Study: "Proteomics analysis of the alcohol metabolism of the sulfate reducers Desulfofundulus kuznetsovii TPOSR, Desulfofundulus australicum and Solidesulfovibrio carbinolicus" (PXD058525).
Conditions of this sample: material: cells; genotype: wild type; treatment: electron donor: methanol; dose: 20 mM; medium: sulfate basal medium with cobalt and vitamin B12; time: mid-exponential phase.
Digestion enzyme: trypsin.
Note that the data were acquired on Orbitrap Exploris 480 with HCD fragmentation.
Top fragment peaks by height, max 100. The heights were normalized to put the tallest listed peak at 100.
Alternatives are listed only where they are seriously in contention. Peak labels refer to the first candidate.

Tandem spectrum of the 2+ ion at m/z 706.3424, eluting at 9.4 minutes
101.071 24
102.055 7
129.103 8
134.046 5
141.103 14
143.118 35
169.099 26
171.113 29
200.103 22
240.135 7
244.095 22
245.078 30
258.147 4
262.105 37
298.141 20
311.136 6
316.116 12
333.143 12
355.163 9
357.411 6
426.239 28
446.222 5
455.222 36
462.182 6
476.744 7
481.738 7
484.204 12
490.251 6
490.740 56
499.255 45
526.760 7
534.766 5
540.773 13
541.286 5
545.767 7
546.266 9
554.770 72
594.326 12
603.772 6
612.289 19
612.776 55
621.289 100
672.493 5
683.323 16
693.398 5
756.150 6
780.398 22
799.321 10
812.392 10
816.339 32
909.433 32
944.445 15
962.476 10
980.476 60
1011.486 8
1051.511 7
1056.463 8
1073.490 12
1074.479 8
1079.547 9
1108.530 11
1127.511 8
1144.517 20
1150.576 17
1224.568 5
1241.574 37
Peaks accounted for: 621.289 (y12^2), 612.776 (y12-NH3^2), 262.105 (y2), 1241.574 (y12), 143.118 (a2), 816.339 (y8), 245.078 (y2-NH3), 171.113 (b2), 426.239 (int PAEK), 169.099 (int AP), 101.071 (immonium Q), 244.095 (y2-H2O), 200.103 (int AQ), 298.141 (int PAE), 1144.517 (y11), 612.289 (y12-H2O^2), 1150.576 (b12), 944.445 (y9), 141.103 (int AP-CO), 316.116 (y3-NH3), 484.204 (int PAGEE), 333.143 (y3), 1073.490 (y10), 594.326 (int PAEKPA), 799.321 (y8-NH3), 1079.547 (b11), 355.163 (int PAGE), 1056.463 (y10-NH3), 102.055 (immonium E), 240.135 (int APA), 462.182 (y4), 134.046 (y1), 693.398 (b7), 258.147 (int EK)
Peptide call: VAPAEKPAGEEAQD
P(correct): 99%
Formula: C59H94N16O24
Theoretical neutral mass: 1410.6627 Da
Precursor error: +5.4 ppm
Backbone bonds with an ion: 10 of 13
Measured neutral mass: 1410.670 Da
Order not fixed by the main ion series: V1-A2, A8-E10